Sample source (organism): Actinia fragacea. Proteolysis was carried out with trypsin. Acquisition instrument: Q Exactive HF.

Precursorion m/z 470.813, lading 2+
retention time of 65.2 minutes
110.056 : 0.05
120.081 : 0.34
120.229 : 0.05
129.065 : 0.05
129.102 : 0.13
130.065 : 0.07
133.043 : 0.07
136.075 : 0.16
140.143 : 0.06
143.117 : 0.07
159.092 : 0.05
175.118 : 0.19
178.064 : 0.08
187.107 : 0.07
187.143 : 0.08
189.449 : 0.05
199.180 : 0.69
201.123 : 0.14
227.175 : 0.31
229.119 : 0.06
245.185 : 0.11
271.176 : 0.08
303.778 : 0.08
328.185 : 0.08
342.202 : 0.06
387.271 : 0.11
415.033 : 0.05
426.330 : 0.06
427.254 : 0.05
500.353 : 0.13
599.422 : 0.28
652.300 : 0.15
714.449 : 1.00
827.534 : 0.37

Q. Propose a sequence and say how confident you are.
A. ILDVLVLR (0.99)

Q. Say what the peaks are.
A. y1 = 175.118 | a2 = 199.180 | internal-LD-CO = 201.123 | b2 = 227.175 | internal-LD = 229.119 | y2-NH3 = 271.176 | internal-LDV = 328.185 | b3 = 342.202 | y3 = 387.271 | internal-DVLV = 427.254 | y4 = 500.353 | y5 = 599.422 | y6 = 714.449 | y7 = 827.534